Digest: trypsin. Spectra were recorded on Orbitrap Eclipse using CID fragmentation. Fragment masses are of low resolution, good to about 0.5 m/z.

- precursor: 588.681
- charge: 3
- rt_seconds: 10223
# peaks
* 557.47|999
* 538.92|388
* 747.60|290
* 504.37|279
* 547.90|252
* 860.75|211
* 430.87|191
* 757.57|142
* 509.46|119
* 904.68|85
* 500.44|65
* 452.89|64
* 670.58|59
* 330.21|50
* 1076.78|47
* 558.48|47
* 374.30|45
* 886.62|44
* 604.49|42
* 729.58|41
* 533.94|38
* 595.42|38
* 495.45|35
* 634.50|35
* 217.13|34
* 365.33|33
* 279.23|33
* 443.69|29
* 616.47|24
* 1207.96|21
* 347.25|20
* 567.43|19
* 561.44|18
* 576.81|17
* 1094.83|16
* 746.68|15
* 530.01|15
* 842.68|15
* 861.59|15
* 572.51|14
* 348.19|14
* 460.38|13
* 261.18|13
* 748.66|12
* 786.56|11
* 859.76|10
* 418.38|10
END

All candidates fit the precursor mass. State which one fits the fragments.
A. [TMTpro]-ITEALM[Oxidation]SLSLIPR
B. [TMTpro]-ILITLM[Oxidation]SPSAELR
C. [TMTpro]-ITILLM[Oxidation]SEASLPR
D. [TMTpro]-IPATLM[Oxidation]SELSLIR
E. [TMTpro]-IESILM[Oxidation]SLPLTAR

E.

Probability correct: 99%
Peak annotations: 347.25 y3, 460.38 y4, 557.47 y5, 279.23 y5^2, 670.58 y6, 757.57 y7, 904.68 y8, 452.89 y8^2, 509.46 y9^2, 418.38 b1, 634.50 b3, 747.60 b4, 860.75 b5, 430.87 b5^2, 504.37 b6^2, 1094.83 b7, 547.90 b7^2, 1207.96 b8, 604.49 b8^2, 330.21 y3-17, 886.62 y8-18, 500.44 y9-18^2, 616.47 b3-18, 729.58 b4-18, 495.45 b6-18^2, 1076.78 b7-18, 538.92 b7-18^2, 595.42 b8-18^2, 558.48 y5 13C, 748.66 b4 13C, 861.59 b5 13C